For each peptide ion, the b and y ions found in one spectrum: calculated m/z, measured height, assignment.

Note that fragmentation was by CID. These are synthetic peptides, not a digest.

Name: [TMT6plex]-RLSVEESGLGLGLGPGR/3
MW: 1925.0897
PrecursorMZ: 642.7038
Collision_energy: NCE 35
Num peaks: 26
329.193 1 y3
335.206 1 y7(2+)
499.299 1 y5
515.790 15 b7(2+)
556.807 100 y12(2+)
621.328 12 y13(2+)
669.404 29 y7
670.862 8 y14(2+)
685.896 46 b11(2+)
726.426 94 y8
770.948 27 b13(2+)
799.459 21 b14(2+)
814.498 8 b5
839.510 13 y9
847.986 1 b15(2+)
876.496 7 b16(2+)
896.531 18 y10
943.541 8 b6
983.563 23 y11
1030.573 3 b7
1087.594 15 b8
1112.606 10 y12
1200.679 4 b9
1241.648 2 y13
1257.700 8 b10
1427.749 2 y15

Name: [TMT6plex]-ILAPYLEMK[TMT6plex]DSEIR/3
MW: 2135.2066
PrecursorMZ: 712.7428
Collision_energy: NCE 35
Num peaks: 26
288.203 31 y2
343.254 14 b1
456.338 16 b2
488.785 1 y6(2+)
504.278 37 y4
527.375 26 b3
554.305 12 y7(2+)
619.305 11 y5
624.428 2 b4
675.368 11 y9(2+)
756.900 2 y10(2+)
759.462 11 b9(2+)
787.492 14 b5
805.427 30 y11(2+)
816.975 89 b10(2+)
840.945 17 y12(2+)
860.491 9 b11(2+)
897.487 37 y13(2+)
900.576 4 b6
925.013 100 b12(2+)
976.562 3 y6
981.555 23 b13(2+)
1029.618 7 b7
1107.603 5 y7
1236.646 2 y8
1609.846 2 y11

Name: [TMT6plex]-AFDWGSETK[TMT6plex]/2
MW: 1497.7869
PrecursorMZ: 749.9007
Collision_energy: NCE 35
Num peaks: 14
301.207 8 b1
376.276 6 y1
448.276 8 b2
477.323 16 y2
563.303 100 b3
606.366 4 y3
693.398 7 y4
806.403 5 b5
893.435 4 b6
936.499 94 y6
1022.478 11 b7
1051.526 12 y7
1123.526 4 b8
1198.594 13 y8

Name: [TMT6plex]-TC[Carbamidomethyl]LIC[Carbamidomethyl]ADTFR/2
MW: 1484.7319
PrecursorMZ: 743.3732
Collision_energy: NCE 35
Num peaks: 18
305.153 2 y5(2+)
322.187 3 y2
331.218 6 b1
423.235 66 y3
491.249 8 b2
538.262 4 y4
604.333 18 b3
609.299 4 y5
717.417 27 b4
769.330 14 y6
877.447 12 b5
882.414 14 y7
948.484 9 b6
995.498 9 y8
1063.511 100 b7
1155.529 18 y9
1164.559 9 b8
1311.627 6 b9

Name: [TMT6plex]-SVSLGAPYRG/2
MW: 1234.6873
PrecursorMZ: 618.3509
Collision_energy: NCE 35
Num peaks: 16
232.140 2 y2
317.202 26 b1
410.719 2 y8(2+)
416.271 19 b2
492.257 20 y4
503.303 30 b3
563.294 9 y5
580.835 29 b9(2+)
620.315 1 y6
673.408 47 b5
733.399 15 y7
744.445 100 b6
820.431 39 y8
841.498 3 b7
919.500 22 y9
1004.561 8 b8

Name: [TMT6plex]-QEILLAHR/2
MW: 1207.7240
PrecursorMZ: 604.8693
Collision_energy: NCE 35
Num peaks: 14
175.119 13 y1
312.178 8 y2
358.229 28 b1
383.215 13 y3
487.271 67 b2
496.299 15 y4
517.813 15 b7(2+)
609.383 8 y5
713.440 49 b4
722.467 46 y6
826.524 54 b5
851.510 44 y7
897.561 100 b6
1034.620 38 b7

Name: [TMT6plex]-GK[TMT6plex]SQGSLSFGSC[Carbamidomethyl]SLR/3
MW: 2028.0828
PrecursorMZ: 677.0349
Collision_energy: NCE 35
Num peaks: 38
287.192 4 b1
288.203 6 y2
322.728 4 b2(2+)
340.163 2 y6(2+)
366.244 4 b3(2+)
375.235 10 y3
430.274 40 b4(2+)
458.784 31 b5(2+)
502.300 69 b6(2+)
513.755 4 y9(2+)
535.266 6 y4
557.271 10 y10(2+)
558.843 85 b7(2+)
585.782 6 y11(2+)
602.359 100 b8(2+)
622.298 17 y5
644.450 38 b2
649.812 31 y12(2+)
679.319 2 y6
693.328 4 y13(2+)
704.403 54 b10(2+)
731.482 6 b3
747.919 40 b11(2+)
826.388 44 y7
827.935 23 b12(2+)
859.540 10 b4
871.451 58 b13(2+)
913.420 65 y8
916.562 8 b5
927.993 54 b14(2+)
1003.594 4 b6
1026.504 21 y9
1113.536 8 y10
1116.678 4 b7
1170.557 21 y11
1203.710 4 b8
1298.616 4 y12
1385.648 6 y13